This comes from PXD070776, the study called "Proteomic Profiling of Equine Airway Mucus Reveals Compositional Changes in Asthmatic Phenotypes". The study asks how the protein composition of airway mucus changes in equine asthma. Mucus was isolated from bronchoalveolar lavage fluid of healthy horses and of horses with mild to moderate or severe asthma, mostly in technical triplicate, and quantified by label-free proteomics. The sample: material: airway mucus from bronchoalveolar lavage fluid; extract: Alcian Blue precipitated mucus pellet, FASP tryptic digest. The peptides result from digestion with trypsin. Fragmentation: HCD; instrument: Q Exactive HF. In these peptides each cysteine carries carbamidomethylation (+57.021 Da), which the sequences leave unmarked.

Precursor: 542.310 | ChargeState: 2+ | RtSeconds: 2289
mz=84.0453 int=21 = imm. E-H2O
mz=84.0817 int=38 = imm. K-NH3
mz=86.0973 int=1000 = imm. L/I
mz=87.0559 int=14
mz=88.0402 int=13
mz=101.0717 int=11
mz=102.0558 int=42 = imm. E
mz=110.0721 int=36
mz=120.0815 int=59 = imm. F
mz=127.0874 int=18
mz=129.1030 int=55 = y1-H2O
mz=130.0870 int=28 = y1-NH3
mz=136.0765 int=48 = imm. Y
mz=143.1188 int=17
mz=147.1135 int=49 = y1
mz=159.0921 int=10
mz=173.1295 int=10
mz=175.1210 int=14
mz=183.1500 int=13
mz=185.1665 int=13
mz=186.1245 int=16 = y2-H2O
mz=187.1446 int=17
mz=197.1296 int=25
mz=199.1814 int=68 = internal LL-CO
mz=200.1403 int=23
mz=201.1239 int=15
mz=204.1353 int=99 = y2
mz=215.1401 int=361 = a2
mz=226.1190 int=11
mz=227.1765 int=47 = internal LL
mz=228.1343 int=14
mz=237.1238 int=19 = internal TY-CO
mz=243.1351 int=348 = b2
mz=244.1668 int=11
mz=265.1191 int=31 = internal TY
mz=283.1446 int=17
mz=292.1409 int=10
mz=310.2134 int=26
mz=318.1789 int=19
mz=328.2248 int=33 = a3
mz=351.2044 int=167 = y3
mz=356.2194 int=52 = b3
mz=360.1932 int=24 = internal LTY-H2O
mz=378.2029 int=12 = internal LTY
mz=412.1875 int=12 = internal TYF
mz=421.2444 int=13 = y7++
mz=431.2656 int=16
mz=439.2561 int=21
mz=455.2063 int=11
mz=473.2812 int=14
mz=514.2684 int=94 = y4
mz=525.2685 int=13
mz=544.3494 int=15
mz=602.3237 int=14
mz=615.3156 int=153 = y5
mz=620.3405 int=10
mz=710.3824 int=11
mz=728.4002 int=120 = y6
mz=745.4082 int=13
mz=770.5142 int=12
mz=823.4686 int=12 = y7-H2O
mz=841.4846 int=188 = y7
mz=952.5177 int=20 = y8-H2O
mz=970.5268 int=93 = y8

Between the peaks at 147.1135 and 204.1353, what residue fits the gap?
That is a gap of 57.0218, so it matches glycine (G) (residue mass 57.0215).

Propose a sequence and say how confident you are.
IELLTYFGK
P(correct): 0.99

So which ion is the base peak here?
The peak at m/z 86.0973 comes from imm. L/I, that is, the immonium ion of leucine or isoleucine.

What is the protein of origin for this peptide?
2',3'-cyclic-nucleotide 3'-phosphodiesterase (CNP, A0A5F5PLR4), residues 267 to 275.

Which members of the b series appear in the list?
b2 and b3.

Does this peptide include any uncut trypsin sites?
No missed sites.